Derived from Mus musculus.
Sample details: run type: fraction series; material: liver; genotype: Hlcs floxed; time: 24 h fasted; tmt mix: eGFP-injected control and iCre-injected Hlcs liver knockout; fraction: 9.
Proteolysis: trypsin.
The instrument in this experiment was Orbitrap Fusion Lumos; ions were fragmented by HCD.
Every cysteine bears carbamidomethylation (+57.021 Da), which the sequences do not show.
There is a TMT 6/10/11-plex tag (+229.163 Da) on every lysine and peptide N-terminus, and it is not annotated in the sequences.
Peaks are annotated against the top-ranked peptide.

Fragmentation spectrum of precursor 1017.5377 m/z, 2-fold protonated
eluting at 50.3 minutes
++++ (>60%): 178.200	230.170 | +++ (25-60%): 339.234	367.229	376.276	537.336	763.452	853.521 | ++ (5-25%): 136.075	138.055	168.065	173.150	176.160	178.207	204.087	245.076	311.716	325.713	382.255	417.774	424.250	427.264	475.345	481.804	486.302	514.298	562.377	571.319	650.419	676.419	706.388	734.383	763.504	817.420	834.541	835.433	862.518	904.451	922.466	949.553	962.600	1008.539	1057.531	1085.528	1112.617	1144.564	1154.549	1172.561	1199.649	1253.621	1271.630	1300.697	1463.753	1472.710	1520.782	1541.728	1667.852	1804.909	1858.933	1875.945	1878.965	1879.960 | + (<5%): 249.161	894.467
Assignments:
y(1): 376.276
y(2): 475.345
y(3): 562.377
y(4): 676.419
y(5): 763.452
y(6): 862.518
y(7): 949.553
y(8): 1112.617
y(9): 1199.649
y(10): 1300.697
y(11): 1463.753
y(12): 1520.782
y(13): 1667.852
b(1): 367.229
b(2): 514.298
b(3): 571.319
b(4): 734.383
b(5): 835.433
b(6): 922.466
b(7): 1085.528
b(8): 1172.561
b(9): 1271.630
b(11): 1472.710
b(5)-18: 817.420
b(6)-18: 904.451
b(8)-18: 1154.549
b(9)-18: 1253.621
b(12)-18: 1541.728
a(1): 339.234
a(2): 486.302
a(4): 706.388
a(6): 894.467
a(7): 1057.531
a(8): 1144.564
parent-18^2+: 1008.539
Imm-Y: 136.075
tag ion: 230.170
Top candidate: HFGYTSYSVSNSVK (near certain, 99%)
Modified residues: only the fixed ones
Formula: C87[13C]8H142N20[15N]2O27
Calculated monoisotopic mass: 2033.0624 Da
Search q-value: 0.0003
Protein's organism: Mus musculus
Order not fixed by the main ion series: none